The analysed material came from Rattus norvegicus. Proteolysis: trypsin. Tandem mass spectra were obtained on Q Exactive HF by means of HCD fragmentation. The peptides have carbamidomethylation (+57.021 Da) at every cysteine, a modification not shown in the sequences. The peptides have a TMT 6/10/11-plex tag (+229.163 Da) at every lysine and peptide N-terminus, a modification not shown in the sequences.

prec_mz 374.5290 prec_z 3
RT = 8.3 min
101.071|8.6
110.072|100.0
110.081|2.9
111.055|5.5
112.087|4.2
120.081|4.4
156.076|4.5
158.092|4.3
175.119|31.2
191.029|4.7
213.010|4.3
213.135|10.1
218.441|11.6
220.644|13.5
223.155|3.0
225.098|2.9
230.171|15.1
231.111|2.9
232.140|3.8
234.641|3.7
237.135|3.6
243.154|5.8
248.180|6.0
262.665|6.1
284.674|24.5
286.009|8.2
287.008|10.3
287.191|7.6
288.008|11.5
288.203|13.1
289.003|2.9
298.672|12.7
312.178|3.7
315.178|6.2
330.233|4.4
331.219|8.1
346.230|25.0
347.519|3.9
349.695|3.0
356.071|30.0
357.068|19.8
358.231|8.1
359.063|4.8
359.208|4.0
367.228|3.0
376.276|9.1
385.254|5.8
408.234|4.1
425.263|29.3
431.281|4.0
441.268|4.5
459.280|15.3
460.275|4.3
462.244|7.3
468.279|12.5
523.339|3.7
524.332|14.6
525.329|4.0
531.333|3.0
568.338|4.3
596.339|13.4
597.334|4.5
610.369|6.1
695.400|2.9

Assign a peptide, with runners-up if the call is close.
THQFM[+15.9949]GR - 95%

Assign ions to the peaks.
Q immonium	101.07
H immonium	110.07
R-NH3 immonium	112.09
F immonium	120.08
y1-NH3	158.09
y1	175.12
tag ion	230.17
y2	232.14
b2++	234.64
b3++	298.67
y3-CH4SO	315.18
b1	331.22
y4-CH4SO	462.24
b2	468.28
a3	568.34
b3	596.34

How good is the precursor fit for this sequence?
The calculated m/z is 374.5290, so the error is +0.1 ppm.

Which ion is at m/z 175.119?
Ion: y1. m/z: 175.119. Corresponds to the last residue (R), charge 1+.

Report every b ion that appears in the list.
b1, b2 and b3.